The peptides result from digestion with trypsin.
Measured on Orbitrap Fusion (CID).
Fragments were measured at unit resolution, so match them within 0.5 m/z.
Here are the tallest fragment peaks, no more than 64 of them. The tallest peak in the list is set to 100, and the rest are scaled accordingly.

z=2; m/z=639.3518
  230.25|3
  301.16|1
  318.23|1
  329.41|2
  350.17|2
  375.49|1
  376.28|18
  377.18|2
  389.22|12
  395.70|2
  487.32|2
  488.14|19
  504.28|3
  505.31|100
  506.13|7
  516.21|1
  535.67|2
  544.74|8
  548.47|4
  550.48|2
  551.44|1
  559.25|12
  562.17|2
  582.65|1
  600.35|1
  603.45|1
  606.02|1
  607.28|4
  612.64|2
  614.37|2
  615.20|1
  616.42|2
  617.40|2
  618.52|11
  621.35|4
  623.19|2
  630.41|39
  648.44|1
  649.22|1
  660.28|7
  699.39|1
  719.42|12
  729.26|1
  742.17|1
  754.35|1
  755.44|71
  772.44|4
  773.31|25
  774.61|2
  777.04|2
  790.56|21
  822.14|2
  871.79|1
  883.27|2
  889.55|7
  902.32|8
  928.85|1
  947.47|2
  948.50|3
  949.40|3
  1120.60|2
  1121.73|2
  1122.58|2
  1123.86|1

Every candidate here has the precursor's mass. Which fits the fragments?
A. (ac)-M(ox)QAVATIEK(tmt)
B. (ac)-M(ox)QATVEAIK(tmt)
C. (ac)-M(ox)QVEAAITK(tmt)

It is A, (ac)-M(ox)QAVATIEK(tmt). A count of matched b and y ions gives 15 for A, 6 for B and 5 for C.

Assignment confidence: secure
What each peak is:
y2 505.31
b7-H2O 755.44
prec-H2O²⁺ 630.41
b7 773.31
y5 790.56
b4 488.14
y1 376.28
y4 719.42
b3 389.22
b5 559.25
y3 618.52
y8²⁺ 544.74
b8 902.32
b6 660.28
y6 889.55
y2 iso1 506.13
y5-H2O 772.44
y5²⁺ 395.70
y2-H2O 487.32
y1 iso1 377.18